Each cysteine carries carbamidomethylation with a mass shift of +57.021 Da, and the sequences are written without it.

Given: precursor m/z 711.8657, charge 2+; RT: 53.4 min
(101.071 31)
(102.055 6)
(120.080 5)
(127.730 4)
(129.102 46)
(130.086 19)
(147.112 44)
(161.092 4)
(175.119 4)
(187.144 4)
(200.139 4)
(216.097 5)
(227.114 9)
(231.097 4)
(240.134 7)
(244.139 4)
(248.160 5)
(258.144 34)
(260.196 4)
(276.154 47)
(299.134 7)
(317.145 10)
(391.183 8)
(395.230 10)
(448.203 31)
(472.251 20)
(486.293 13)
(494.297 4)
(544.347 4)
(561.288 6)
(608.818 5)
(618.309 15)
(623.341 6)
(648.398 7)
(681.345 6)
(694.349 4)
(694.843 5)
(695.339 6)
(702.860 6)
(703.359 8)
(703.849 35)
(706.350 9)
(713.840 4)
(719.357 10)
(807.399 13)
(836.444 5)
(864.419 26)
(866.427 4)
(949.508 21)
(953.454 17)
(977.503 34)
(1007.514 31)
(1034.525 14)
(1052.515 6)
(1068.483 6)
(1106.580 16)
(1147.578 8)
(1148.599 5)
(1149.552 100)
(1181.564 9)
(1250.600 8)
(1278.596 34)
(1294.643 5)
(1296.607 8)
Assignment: TSQVGNNVEVFTK
Conf.: 99%
Modifications: none
Molecular formula: C61H99N17O22
Calculated mass: 1421.7151 Da
Precursor mass error: +1.3 ppm
Intensity explained: 30%
Cleavages seen: 8 of 12
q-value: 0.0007
Species: Bacteroides intestinalis
Observed mass: 1421.717 Da
Peak assignments: imm(Q) 101.071, imm(E) 102.055, imm(F) 120.080, y1-H2O 129.102, y1-NH3 130.086, y1 147.112, a2 161.092, y2 248.160, b3-H2O 299.134, b3 317.145, y3 395.230, y4 494.297, y11-H2O++ 608.818, y5 623.341, parent-H2O++ 702.860, parent-H2O++ isotope 703.359, y7 836.444, y9 1007.514, y10 1106.580

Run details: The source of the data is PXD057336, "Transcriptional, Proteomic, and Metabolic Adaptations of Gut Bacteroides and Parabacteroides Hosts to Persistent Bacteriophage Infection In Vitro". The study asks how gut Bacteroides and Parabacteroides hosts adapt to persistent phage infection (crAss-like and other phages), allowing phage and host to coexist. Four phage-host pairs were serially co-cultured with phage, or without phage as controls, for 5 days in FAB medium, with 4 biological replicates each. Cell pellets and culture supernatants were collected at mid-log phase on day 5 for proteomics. Enzymatic digestion was performed using trypsin. Tandem mass spectra were obtained on Orbitrap Exploris 480 by means of HCD fragmentation.